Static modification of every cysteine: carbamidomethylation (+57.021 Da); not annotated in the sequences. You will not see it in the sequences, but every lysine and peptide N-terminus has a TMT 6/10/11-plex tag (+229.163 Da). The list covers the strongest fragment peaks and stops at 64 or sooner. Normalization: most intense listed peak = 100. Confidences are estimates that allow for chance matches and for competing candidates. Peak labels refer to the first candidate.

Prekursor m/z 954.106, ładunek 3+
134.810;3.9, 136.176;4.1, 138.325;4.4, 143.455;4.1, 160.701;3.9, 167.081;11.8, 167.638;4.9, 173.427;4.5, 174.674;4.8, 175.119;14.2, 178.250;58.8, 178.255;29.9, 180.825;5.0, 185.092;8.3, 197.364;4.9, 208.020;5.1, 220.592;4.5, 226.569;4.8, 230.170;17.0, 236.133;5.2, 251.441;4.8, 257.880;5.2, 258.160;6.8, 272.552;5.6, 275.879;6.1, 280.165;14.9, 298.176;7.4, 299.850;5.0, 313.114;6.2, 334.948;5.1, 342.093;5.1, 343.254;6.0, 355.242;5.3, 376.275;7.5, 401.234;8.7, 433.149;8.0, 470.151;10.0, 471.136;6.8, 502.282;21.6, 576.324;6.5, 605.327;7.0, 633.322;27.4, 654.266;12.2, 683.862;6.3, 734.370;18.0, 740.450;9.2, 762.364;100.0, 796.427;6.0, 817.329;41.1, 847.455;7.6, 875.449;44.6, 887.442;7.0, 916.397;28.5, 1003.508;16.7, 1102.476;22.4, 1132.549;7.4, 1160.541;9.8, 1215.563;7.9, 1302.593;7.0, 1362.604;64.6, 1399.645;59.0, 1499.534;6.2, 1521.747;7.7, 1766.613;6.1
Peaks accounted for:
b5: 762.364
b10: 1362.604
y11: 1399.645
b6: 875.449
y6: 817.329
y7: 916.397
b4: 633.322
y8: 1102.476
b3: 502.282
a5: 734.370
whole tag: 230.170
b7: 1003.508
internal PSL-18: 280.165
y1: 175.119
y5: 654.266
internal PS-18: 167.081
b2: 401.234
internal PS: 185.092
y3-17: 433.149
y9: 1215.563
a6: 847.455
b8: 1132.549
internal PSL: 298.176
a4: 605.327
y10: 1302.593
Call: GNTMEIQEDDVPSLWVYGFCDR
How sure: 99%
Formula: C122[13C]4H187N30[15N]O41S2
Calculated monoisotopic mass: 2859.3047 Da
Explained intensity: 66%
Bonds covered: 16 of 21
Organism: Bos taurus

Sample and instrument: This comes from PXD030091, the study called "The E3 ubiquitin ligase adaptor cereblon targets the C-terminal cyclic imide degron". The study's record names Homo sapiens and Bos taurus. Conditions of this sample: material: eye lens; extract: tryptic peptides, high-pH reversed-phase fraction; fraction: 4. Enzyme: trypsin. The measurements used Orbitrap Fusion Lumos as the mass spectrometer and HCD for fragmentation.